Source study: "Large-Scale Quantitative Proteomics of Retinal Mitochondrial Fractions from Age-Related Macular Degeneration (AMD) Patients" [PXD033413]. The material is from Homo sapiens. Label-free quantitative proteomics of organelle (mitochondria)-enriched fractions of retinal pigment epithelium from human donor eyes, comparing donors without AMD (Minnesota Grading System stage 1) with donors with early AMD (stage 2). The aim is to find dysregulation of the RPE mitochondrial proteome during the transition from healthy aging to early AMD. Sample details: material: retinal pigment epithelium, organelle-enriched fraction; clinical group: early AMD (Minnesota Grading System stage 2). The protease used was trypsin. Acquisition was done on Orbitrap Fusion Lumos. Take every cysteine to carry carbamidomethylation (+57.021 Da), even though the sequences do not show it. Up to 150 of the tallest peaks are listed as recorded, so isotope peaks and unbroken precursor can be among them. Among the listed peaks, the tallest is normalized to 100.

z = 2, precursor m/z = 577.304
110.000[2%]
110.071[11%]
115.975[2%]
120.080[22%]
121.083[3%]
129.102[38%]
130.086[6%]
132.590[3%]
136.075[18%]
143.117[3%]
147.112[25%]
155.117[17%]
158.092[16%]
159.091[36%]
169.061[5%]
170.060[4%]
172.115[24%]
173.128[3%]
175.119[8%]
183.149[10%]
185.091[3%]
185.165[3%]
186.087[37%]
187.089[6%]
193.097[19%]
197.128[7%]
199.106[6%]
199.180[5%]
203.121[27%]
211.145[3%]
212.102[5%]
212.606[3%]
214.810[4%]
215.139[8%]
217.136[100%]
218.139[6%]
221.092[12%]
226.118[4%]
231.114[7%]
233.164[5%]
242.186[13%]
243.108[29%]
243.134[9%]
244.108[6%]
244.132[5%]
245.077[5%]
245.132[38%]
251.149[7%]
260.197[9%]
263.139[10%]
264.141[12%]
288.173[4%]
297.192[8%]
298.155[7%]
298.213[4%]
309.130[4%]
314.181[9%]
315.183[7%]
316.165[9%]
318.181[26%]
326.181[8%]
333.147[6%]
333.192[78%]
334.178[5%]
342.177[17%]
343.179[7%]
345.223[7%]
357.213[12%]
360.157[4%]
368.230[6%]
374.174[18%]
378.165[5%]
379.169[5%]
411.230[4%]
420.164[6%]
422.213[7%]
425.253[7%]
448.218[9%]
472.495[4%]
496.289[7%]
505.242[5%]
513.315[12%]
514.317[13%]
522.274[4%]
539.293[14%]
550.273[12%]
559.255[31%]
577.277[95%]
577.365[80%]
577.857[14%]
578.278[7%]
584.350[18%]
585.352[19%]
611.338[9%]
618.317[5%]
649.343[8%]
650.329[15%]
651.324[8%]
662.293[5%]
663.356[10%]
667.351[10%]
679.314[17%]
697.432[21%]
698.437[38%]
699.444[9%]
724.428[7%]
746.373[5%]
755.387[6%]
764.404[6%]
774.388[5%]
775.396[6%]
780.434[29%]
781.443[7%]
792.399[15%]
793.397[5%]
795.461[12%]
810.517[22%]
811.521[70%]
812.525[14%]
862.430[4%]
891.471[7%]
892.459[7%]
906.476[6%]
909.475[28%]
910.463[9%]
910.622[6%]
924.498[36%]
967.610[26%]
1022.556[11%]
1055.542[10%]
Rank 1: MLELQNGHIV, secure
Molecular formula: C50H84N14O15S
Explained intensity: 18%
Backbone bonds with an ion: 7 of 9
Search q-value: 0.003
Order taken from the database: H8-V10
Matched peaks:
  368.230 y3
  425.253 y4
  539.293 y5
  667.351 y6
  334.178 y6 2+
  780.434 y7
  909.475 y8
  1022.556 y9
  245.132 b2
  374.174 b3
  650.329 y6-NH3
  891.471 y8-H2O
  892.459 y8-NH3
  217.136 a2
  309.130 int(NGH)
  422.213 int(NGHI)
  110.071 Imm-H
  218.139 a2 M+1
  781.443 y7 M+1